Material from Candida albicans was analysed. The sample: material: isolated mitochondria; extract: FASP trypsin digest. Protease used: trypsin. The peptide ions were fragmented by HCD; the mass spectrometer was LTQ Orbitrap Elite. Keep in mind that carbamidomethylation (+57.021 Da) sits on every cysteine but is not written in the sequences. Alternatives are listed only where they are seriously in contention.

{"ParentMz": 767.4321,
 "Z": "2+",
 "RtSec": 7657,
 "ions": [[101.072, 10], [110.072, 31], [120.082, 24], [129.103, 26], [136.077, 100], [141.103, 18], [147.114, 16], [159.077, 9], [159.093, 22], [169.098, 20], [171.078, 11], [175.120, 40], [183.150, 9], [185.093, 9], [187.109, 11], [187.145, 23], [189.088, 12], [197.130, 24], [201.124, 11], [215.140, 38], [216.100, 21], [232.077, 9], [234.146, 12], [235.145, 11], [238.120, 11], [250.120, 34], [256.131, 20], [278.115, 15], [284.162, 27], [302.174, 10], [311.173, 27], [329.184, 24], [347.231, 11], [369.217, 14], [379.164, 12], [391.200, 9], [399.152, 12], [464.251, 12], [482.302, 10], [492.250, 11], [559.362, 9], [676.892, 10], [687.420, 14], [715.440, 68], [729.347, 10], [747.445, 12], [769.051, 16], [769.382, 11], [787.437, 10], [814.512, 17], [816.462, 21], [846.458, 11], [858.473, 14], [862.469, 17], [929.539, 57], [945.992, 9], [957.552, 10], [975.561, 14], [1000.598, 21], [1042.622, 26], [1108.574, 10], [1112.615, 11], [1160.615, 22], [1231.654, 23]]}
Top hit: LTNYLDVPASLLSK - high, 99%
Molecular formula: C70H116N16O22 | Calculated mass: 1532.8450 Da | Intensity explained: 47% | Bonds covered: 9 of 13 | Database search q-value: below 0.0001 | Protein's organism: Candida albicans | Residues the ladder does not order: L1-T2, P8-L11
Fragment ions: 147.114 y1, 234.146 y2, 347.231 y3, 715.440 y7, 814.512 y8, 929.539 y9, 1042.622 y10, 215.140 b2, 329.184 b3, 492.250 b4, 129.103 y1-H2O, 197.130 b2-H2O, 311.173 b3-H2O, 187.145 a2, 464.251 a4, 238.120 int(PAS-H2O), 256.131 int(PAS), 369.217 int(PASL), 379.164 int(TNY), 391.200 int(NYL), 482.302 int(PASLL), 136.077 Y immonium